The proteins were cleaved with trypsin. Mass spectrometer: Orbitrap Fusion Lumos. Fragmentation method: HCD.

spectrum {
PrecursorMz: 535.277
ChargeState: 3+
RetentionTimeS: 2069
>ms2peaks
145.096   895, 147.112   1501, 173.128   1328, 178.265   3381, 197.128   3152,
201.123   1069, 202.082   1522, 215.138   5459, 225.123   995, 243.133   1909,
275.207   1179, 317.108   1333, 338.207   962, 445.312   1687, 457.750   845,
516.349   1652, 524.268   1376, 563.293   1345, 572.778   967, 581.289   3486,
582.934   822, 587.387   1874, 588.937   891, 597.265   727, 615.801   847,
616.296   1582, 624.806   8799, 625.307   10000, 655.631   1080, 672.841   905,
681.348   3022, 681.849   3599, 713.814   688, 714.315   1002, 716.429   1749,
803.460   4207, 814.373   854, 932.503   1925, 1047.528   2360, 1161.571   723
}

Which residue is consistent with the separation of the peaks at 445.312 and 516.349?
The residue mass of alanine (A) is 71.037, which matches the gap of 71.037.

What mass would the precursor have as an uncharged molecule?
1602.809 Da = 3 × (m/z − 1.00728).

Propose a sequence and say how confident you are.
ELLSNDESEAAGLKK, probability 99%

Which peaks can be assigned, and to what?
147.11: y1+ | 275.21: y2+ | 445.31: y4+ | 516.35: y5+ | 587.39: y6+ | 716.43: y7+ | 803.46: y8+ | 932.50: y9+ | 1047.53: y10+ | 524.27: y10++ | 1161.57: y11+ | 581.29: y11++ | 624.81: y12++ | 681.35: y13++ | 243.13: b2+ | 457.75: y9-H2O++ | 572.78: y11-NH3++ | 615.80: y12-H2O++ | 616.30: y12-NH3++ | 225.12: b2-H2O+ | 338.21: b3-H2O+ | 215.14: a2+ | 173.13: LS-CO internal | 201.12: LS internal | 202.08: SN internal | 317.11: SND internal | 625.31: y12++ 13C | 681.85: y13++ 13C

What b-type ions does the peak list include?
b2.

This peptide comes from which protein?
Pleckstrin and Sec7 domain containing 3 (PSD3, A0A8I5NIC6, Papio anubis), residues 1237 to 1251.

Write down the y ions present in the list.
y1, y2, y4, y5, y6, y7, y8, y9, y10, y11, y12 and y13.

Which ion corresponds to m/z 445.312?
What appears at m/z 445.312 is y4+, namely the last 4 residues (GLKK), charge 1+.